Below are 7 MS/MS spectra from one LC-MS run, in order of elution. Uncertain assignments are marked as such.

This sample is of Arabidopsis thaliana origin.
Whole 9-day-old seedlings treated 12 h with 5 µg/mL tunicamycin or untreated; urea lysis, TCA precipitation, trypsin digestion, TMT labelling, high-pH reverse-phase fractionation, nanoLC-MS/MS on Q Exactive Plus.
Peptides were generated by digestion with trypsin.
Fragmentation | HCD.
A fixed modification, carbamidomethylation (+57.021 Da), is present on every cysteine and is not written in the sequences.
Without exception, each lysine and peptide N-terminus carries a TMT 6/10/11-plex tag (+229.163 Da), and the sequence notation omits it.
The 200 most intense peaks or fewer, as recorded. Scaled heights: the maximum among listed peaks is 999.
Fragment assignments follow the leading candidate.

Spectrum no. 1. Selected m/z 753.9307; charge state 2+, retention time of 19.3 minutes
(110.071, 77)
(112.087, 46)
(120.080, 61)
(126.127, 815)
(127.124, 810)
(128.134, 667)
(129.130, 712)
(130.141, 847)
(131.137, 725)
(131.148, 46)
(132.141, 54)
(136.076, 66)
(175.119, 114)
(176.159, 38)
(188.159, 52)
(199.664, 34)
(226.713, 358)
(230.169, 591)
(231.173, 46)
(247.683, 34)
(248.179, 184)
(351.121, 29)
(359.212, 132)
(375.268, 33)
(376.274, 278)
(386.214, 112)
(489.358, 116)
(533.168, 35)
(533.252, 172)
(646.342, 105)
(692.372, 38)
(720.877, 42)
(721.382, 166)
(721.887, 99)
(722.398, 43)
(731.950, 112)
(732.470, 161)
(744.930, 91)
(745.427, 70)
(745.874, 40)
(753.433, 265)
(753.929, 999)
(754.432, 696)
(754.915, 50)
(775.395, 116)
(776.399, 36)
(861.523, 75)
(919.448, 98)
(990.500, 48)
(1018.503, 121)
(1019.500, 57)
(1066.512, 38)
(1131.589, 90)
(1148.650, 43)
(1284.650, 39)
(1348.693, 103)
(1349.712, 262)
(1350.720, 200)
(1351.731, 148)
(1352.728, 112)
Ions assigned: no ion series assigned
Rank 1: none found

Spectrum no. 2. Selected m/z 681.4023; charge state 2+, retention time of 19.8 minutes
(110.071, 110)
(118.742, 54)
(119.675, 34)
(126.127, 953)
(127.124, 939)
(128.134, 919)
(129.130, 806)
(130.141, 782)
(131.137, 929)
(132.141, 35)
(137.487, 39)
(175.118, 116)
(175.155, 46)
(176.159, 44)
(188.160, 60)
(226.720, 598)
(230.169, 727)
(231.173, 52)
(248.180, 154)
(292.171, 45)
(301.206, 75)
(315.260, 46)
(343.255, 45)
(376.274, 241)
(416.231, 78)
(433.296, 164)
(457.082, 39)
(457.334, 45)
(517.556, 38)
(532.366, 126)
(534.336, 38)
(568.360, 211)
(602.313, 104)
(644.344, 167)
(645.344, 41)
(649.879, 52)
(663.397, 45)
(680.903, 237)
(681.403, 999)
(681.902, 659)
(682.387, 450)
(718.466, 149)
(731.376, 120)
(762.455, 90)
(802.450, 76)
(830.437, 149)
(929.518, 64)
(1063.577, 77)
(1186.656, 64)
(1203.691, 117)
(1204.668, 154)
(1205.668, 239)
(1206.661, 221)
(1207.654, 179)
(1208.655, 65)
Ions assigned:
376.274 y_1 +K
433.296 y_2 +G
532.366 y_3 +V
718.466 y_5 +SV
416.231 b_2 +GE
644.344 b_4 +ID
731.376 b_5 +S
830.437 b_6 +V
929.518 b_7 +V
802.450 a_6
681.403 parent++
230.169 whole tag
126.127 reporter ion
127.124 reporter ion
128.134 reporter ion
129.130 reporter ion
130.141 reporter ion
131.137 reporter ion
132.141 reporter ion isotope
231.173 whole tag isotope
645.344 b_4 isotope
681.902 parent++ isotope
Rank 1: GEIDSVVGK (95%)
PTMs: only the fixed ones; Precursor error: -4.9 ppm; Order taken from the database: G1-E2, I3-D4

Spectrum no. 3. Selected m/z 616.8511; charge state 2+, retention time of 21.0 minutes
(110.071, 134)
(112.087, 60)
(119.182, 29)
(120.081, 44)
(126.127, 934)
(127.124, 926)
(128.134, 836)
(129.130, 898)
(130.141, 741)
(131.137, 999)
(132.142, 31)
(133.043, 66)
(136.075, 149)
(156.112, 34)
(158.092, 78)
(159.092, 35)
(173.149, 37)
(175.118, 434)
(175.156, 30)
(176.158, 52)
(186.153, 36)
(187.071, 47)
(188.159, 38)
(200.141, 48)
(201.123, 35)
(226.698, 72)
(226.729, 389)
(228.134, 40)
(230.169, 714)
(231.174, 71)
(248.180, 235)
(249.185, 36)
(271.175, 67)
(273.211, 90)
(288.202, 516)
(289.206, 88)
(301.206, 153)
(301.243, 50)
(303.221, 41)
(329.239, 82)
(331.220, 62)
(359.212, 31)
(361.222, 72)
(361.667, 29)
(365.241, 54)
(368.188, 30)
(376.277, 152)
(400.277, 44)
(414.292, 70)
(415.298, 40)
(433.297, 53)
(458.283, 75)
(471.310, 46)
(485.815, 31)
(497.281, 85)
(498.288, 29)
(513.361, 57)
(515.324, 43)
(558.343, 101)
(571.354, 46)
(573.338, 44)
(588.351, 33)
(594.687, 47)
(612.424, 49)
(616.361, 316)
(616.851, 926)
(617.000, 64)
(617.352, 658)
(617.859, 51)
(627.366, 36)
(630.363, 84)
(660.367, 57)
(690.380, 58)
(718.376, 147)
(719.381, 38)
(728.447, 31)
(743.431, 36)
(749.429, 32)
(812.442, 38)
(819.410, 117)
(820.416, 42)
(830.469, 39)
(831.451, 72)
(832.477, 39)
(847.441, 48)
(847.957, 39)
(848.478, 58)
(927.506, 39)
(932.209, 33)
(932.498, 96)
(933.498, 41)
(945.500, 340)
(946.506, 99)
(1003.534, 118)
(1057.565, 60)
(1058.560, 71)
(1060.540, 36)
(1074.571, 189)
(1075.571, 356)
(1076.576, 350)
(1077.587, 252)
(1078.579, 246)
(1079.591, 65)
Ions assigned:
175.118 y_1 +R
288.202 y_2 +L
515.324 y_4 +LN
819.410 y_7 +GSC
932.498 y_8 +L
301.206 b_1 +A
414.292 b_2 +L
471.310 b_3 +G
558.343 b_4 +S
718.376 b_5 +C
831.451 b_6 +L
945.500 b_7 +N
158.092 y_1-NH3
271.175 y_2-NH3
273.211 a_1
690.380 a_5
616.851 parent++
112.087 imm. R-NH3
133.043 imm. C(cam)
230.169 whole tag
126.127 reporter ion
127.124 reporter ion
128.134 reporter ion
129.130 reporter ion
130.141 reporter ion
131.137 reporter ion
132.142 reporter ion isotope
231.174 whole tag isotope
289.206 y_2 isotope
415.298 b_2 isotope
617.352 parent++ isotope
617.859 parent++ 2nd isotope
719.381 b_5 isotope
820.416 y_7 isotope
933.498 y_8 isotope
946.506 b_7 isotope
Rank 1: ALGSCLNLR (95%)
PTMs: only the fixed ones; Precursor error: -2.7 ppm; Order taken from the database: none

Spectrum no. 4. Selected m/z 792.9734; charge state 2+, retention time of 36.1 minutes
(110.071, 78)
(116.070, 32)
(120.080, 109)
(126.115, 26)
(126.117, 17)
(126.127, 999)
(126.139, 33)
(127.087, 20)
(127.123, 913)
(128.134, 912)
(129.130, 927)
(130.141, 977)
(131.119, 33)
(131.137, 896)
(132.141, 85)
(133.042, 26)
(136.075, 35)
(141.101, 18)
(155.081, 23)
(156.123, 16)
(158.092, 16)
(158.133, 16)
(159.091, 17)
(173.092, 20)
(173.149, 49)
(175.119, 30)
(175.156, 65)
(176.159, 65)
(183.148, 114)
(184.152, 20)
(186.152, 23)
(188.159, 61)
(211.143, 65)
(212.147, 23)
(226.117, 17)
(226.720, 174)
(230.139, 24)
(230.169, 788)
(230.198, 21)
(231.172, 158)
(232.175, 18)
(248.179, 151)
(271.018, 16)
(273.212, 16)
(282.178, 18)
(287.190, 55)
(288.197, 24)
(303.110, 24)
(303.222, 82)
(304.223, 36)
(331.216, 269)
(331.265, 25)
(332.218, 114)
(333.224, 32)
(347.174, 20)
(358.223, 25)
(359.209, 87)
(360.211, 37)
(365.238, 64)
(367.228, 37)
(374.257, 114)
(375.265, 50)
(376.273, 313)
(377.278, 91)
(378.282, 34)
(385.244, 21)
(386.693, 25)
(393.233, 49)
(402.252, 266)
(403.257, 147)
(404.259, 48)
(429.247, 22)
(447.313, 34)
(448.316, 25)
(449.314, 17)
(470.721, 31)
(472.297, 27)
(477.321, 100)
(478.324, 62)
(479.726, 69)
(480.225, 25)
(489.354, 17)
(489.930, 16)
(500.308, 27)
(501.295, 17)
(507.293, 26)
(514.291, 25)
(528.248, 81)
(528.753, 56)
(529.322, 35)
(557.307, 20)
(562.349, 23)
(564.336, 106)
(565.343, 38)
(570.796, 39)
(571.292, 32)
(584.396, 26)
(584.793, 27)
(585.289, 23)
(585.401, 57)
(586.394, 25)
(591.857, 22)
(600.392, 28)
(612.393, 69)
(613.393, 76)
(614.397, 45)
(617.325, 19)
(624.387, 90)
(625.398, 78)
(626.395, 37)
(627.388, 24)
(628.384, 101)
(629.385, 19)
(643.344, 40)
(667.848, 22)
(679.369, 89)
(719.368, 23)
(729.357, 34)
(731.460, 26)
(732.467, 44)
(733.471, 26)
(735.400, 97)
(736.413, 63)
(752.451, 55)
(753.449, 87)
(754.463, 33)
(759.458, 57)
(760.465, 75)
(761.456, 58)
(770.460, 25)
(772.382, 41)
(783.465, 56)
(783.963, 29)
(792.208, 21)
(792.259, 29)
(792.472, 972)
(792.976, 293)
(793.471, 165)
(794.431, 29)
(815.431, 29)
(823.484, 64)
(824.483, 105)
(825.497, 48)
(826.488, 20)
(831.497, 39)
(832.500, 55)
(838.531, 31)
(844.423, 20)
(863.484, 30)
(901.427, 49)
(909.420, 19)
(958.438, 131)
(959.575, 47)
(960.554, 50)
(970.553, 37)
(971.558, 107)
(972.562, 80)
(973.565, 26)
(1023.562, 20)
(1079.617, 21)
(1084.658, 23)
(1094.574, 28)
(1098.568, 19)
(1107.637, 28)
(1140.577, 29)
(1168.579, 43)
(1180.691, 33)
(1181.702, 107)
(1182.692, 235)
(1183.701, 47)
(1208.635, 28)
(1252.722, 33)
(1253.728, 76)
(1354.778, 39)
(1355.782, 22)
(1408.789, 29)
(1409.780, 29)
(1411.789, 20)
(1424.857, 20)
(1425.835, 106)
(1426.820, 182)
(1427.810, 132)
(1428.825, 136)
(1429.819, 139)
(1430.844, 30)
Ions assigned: no ion series assigned
Rank 1: no confident match

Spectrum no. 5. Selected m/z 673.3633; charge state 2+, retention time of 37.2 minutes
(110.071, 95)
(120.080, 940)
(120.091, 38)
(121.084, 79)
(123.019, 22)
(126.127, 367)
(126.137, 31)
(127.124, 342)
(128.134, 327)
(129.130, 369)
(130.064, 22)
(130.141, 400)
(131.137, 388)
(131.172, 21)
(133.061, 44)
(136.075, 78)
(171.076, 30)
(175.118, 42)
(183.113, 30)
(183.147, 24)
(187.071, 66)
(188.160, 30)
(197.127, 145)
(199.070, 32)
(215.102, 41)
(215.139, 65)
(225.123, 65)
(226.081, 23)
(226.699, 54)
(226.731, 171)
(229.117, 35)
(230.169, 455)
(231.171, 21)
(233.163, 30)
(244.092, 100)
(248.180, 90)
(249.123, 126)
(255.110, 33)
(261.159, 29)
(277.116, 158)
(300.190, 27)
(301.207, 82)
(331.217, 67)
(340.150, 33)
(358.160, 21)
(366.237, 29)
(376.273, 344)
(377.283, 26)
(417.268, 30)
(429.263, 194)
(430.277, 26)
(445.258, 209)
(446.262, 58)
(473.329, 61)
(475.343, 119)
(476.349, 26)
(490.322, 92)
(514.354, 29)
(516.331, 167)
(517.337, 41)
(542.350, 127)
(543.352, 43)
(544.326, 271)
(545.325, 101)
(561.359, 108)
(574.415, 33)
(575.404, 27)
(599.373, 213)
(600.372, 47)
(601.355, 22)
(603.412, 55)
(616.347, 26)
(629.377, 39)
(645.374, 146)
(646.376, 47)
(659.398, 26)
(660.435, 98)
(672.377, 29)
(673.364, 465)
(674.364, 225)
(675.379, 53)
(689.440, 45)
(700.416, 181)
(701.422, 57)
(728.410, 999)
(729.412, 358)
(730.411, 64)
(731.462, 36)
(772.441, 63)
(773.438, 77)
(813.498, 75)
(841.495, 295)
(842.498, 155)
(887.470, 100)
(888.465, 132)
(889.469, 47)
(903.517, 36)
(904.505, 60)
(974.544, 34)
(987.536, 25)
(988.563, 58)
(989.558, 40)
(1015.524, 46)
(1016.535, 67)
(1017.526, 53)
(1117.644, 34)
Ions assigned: no ion series assigned
Rank 1: unknown

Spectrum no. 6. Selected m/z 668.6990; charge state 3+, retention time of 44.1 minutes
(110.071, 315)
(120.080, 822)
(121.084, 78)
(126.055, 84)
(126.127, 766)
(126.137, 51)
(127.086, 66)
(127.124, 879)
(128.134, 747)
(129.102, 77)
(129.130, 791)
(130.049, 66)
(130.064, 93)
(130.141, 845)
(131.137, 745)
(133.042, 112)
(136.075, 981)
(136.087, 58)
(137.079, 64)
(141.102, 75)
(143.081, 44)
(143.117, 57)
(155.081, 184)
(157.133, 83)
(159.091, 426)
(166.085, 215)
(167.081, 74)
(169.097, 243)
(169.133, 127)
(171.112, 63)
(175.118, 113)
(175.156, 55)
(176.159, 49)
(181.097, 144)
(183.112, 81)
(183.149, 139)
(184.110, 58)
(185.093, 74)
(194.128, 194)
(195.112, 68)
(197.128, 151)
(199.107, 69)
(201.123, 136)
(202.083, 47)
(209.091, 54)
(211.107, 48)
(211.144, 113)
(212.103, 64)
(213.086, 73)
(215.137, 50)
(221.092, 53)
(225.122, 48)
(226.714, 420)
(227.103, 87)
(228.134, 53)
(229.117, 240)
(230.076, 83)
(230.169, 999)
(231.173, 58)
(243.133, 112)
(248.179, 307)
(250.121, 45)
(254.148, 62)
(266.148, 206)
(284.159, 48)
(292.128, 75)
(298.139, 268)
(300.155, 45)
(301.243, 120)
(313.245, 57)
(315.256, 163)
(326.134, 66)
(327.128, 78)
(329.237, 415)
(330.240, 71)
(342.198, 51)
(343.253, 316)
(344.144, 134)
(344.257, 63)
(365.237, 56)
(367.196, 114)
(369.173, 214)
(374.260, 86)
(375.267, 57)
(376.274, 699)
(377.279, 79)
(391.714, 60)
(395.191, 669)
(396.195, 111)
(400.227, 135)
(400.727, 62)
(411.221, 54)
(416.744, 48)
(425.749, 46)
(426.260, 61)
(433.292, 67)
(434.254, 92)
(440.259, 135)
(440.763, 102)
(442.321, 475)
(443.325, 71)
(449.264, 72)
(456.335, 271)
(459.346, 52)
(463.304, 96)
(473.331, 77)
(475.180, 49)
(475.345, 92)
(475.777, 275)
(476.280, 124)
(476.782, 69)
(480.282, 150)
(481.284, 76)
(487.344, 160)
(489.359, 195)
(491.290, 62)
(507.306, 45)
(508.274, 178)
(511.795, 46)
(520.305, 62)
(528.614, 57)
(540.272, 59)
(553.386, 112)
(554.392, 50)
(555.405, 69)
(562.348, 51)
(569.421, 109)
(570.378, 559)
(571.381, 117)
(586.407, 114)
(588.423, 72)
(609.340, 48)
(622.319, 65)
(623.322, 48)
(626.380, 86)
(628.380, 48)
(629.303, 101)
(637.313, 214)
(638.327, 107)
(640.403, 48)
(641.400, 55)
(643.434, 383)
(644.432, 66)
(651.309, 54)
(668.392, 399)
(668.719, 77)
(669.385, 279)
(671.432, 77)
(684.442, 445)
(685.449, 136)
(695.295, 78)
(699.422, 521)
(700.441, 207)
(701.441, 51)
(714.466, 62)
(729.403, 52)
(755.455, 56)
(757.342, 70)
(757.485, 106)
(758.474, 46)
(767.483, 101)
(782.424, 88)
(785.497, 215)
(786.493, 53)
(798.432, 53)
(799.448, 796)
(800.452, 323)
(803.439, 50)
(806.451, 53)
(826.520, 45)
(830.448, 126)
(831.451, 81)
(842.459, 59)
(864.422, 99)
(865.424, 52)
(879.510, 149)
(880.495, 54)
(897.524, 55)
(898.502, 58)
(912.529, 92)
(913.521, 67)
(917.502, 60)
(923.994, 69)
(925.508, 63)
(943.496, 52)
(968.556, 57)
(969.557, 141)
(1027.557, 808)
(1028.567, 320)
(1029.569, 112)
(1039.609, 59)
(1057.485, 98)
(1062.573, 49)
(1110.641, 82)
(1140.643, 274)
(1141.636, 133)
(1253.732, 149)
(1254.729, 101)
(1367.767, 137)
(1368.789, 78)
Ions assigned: no ion series assigned
Rank 1: no peptide assigned

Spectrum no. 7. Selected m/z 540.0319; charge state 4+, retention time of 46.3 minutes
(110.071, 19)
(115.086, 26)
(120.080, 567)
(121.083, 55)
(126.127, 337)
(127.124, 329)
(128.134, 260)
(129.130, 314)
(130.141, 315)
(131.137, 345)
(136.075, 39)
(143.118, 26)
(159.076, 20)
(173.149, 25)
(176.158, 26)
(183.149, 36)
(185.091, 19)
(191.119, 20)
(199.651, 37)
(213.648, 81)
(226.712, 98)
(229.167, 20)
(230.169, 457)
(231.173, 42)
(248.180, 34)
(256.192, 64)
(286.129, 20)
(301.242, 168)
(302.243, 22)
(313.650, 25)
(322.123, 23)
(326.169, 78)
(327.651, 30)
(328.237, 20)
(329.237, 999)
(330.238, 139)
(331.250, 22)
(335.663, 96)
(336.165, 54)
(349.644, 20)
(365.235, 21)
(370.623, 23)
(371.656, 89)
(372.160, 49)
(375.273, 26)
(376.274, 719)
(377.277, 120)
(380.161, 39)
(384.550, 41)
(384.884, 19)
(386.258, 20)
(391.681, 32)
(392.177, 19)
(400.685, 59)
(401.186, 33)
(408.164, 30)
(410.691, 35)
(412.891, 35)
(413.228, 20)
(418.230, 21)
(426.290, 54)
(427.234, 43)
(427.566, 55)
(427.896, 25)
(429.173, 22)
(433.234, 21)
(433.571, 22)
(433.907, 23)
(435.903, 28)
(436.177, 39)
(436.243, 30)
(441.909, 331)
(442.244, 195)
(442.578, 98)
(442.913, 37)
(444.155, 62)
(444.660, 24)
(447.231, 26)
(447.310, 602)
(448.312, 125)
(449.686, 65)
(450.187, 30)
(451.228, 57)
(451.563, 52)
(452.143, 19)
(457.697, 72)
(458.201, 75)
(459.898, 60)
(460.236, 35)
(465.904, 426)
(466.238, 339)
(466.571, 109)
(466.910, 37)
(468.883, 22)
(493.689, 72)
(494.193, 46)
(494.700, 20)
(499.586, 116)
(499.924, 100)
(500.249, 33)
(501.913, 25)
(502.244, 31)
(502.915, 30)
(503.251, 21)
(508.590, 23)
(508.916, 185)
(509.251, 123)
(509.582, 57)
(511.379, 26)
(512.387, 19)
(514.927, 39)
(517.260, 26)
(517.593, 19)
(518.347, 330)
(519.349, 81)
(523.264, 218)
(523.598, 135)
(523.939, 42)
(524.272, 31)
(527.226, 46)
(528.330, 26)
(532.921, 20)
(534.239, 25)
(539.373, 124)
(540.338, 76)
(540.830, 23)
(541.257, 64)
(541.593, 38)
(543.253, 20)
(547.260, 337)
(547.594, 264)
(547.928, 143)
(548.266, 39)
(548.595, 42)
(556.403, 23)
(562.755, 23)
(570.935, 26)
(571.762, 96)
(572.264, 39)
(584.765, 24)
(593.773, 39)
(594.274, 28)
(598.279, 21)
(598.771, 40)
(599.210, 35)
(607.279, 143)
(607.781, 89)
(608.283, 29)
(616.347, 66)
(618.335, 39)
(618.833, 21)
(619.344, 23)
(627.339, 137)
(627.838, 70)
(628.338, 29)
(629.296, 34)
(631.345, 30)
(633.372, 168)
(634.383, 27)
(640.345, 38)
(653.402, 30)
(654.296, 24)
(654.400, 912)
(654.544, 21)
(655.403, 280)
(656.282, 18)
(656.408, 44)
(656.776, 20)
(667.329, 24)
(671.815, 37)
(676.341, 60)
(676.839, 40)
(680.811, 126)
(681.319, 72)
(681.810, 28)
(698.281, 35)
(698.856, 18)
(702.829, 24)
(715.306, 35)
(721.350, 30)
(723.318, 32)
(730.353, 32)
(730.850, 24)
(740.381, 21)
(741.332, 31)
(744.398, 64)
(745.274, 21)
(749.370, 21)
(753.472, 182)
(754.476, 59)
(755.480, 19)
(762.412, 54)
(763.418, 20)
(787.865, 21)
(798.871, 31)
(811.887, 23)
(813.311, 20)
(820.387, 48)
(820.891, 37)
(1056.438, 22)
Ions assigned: no ion series assigned
Rank 1: unknown